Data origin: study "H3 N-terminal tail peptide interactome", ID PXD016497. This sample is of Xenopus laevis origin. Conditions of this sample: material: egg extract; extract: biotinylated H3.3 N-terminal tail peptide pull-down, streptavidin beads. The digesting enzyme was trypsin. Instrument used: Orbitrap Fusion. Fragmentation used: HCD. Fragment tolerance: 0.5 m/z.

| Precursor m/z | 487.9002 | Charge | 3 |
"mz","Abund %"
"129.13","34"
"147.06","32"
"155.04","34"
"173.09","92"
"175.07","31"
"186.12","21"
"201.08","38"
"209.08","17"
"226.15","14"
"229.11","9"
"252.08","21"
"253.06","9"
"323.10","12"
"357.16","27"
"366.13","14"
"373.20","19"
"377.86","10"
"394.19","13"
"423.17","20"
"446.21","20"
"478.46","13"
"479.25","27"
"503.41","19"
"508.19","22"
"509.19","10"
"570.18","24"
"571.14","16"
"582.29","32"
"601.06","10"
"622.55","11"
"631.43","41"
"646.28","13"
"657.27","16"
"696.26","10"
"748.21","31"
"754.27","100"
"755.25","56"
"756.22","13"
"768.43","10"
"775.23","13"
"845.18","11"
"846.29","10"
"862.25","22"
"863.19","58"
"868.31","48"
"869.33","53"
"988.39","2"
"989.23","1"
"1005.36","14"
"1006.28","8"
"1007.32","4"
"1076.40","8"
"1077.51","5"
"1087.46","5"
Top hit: AEGQAHNPSFTFR
Conf.: very strong, 99%
Calculated mass: 1460.6797 Da
Matched intensity: 45%
Bond coverage: 10 of 12
Neutral mass: 1460.679 Da
Peaks accounted for: {"175.07": "y1", "423.17": "y3", "570.18": "y4", "657.27": "y5", "754.27": "y6", "377.86": "y6++", "868.31": "y7", "1005.36": "y8", "503.41": "y8++", "1076.40": "y9", "631.43": "y11++", "696.26": "y12++", "201.08": "b2", "394.19": "b8-H2O++", "173.09": "a2", "755.25": "y6 iso1", "1006.28": "y8 iso1", "1077.51": "y9 iso1"}